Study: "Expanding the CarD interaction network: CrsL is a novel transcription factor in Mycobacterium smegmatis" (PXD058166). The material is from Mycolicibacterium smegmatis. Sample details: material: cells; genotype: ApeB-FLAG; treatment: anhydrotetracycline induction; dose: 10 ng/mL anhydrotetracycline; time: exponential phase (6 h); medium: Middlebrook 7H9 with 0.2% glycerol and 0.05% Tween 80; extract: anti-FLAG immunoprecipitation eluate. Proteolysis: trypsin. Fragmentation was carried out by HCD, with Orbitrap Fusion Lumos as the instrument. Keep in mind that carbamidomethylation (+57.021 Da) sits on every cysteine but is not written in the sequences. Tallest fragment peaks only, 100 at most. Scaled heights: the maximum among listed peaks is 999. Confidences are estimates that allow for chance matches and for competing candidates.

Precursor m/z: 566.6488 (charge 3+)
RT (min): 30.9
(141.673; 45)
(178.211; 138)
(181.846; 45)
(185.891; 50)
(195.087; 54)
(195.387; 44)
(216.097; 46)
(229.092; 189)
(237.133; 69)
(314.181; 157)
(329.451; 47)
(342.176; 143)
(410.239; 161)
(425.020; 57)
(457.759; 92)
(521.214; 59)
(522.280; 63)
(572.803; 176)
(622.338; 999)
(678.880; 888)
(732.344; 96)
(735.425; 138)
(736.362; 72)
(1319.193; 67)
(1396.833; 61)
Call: GGNLIVTEQGIREGVR
Confidence: 0.90
PTMs: none
Calculated monoisotopic mass: 1696.9220 Da
Matched intensity: 72%
Backbone bonds with an ion: 6 of 15
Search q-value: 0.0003
Protein match: Isoleucine--tRNA ligase (ileS, A0QX46)
Position in protein: 653-668
Organism: Mycolicibacterium smegmatis
Measured neutral mass: 1696.925 Da
Labelled peaks: 622.338 (y11^2), 678.880 (y12^2), 229.092 (b3), 572.803 (y10^2), 314.181 (y3-17), 342.176 (b4), 735.425 (y13^2), 457.759 (y8^2), 522.280 (y9^2)